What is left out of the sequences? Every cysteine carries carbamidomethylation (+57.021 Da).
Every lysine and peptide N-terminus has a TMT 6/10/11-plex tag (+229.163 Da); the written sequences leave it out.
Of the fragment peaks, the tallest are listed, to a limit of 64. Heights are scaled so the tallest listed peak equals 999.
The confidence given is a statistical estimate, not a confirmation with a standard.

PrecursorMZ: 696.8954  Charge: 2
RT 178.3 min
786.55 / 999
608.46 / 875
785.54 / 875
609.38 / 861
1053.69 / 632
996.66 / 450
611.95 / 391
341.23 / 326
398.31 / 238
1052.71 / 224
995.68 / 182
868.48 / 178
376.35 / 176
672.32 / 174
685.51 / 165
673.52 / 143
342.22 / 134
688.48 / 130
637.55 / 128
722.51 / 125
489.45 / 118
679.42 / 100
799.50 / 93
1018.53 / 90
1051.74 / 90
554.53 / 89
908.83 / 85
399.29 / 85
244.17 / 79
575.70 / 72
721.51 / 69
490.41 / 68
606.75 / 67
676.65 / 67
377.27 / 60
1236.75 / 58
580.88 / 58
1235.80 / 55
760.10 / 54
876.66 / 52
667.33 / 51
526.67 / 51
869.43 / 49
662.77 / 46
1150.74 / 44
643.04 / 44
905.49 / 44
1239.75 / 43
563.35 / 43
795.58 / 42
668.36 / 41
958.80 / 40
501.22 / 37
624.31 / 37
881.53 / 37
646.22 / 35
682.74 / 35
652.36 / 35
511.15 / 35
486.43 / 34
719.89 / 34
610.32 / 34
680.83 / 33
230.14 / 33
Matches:
- GQAWLPLGPPQ (prob. 99%)
Mods: only the fixed ones
Monoisotopic mass: 1391.7764 Da
Intensity explained: 31%
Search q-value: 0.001
Source protein: SH2 domain-containing protein 2A (SH2D2A, Q9NP31)
Taxon: Homo sapiens
Order not shown by the fragments: G1-A3, P6-L7, P10-Q11
Fragment assignments:
608.46 y6+
785.54 b5+
341.23 y3+
398.31 y4+ or b2-NH3+
1052.71 b8+
995.68 b7+
672.32 b4+
244.17 y2+
721.51 y7+
486.43 b3+

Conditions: The sample derives from Homo sapiens. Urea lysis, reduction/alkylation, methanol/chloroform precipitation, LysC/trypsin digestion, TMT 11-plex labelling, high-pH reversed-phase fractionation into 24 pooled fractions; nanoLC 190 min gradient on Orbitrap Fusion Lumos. The sample: run type: fraction series; strain: Jurkat; material: cells; health: T-cell acute lymphoblastic leukemia cell line; time: 4 hours; tmt channels: vehicle (DMSO) x3, ALV1 1 µM, ALV2 1 µM; fraction: 18. Proteins were subjected to digestion with trypsin. Peptides were fragmented with CID and the spectra were recorded on Orbitrap Fusion Lumos. Low-resolution MS/MS; allow 0.5 m/z on fragment masses.